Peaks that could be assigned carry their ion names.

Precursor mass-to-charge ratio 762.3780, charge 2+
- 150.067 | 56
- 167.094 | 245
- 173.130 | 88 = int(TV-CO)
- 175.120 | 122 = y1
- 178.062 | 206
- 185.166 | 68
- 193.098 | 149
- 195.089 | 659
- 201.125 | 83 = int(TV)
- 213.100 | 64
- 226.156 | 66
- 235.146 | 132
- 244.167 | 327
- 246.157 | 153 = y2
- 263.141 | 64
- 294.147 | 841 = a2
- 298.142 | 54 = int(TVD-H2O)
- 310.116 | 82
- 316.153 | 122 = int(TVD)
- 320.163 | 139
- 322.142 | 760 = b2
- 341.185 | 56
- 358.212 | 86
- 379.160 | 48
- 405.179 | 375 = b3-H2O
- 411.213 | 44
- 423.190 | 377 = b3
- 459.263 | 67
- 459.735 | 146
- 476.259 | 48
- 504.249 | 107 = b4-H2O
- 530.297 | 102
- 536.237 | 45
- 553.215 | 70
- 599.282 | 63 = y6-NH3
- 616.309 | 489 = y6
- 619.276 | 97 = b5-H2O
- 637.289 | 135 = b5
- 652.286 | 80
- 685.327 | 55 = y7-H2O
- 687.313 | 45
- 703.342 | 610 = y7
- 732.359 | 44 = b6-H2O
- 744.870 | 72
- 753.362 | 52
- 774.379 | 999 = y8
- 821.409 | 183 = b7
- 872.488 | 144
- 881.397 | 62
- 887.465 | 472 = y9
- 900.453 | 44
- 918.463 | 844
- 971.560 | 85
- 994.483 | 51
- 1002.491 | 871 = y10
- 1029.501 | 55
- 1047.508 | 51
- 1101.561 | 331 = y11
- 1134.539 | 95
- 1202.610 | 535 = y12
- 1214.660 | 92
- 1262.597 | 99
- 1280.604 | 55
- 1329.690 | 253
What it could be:
  (+57.02)-TYTVDIASPSGEAR (0.45)
Observed mass: 1522.741 Da

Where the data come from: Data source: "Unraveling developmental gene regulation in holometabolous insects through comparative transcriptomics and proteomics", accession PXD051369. In terms of species, the sample is from Bombyx mori. Experimental condition: material: whole animal; time: egg, freshly laid (white); stage: egg. Proteolytic enzyme: trypsin. Spectra were recorded on Orbitrap Exploris 480 using HCD fragmentation.